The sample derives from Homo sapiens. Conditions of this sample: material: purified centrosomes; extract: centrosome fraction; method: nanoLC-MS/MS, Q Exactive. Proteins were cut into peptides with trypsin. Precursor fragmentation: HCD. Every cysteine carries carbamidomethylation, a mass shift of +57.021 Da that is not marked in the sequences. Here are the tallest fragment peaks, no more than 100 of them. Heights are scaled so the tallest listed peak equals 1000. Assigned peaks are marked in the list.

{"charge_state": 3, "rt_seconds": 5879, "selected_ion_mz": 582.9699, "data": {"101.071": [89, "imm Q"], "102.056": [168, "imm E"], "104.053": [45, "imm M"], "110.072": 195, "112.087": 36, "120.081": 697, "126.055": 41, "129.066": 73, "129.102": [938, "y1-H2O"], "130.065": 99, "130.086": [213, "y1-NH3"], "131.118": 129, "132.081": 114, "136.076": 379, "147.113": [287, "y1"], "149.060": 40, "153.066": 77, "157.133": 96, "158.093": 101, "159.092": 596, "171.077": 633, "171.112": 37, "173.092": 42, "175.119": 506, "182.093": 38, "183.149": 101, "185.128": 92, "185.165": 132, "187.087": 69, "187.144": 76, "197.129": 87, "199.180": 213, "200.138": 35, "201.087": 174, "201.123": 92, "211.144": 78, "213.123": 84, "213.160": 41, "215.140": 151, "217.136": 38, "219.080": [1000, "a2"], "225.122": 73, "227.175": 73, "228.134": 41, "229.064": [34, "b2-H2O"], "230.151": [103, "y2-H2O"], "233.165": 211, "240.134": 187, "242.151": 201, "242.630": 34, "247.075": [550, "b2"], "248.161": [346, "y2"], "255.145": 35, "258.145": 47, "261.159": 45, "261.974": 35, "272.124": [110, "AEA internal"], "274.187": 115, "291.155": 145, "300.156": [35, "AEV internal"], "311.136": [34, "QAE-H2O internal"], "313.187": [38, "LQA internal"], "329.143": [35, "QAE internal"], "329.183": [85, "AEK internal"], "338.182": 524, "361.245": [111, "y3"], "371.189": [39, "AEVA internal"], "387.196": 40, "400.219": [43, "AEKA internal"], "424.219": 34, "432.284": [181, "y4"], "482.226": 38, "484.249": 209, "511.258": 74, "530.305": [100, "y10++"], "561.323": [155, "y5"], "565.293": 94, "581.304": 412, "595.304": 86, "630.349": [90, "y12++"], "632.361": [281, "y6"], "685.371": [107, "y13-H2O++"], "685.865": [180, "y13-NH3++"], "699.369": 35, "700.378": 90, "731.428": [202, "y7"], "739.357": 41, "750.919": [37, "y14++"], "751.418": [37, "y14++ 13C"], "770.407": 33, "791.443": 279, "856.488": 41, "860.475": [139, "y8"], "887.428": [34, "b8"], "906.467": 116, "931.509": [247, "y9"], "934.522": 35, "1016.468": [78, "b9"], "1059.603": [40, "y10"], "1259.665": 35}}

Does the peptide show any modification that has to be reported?
No modifications to list.

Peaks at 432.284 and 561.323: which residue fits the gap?
A difference of 129.039 is observed; it matches glutamate (E), residue mass 129.043.

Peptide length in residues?
The peptide has 16 residues.

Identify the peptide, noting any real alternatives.
DMLQAEKAEVAEALTK (0.99)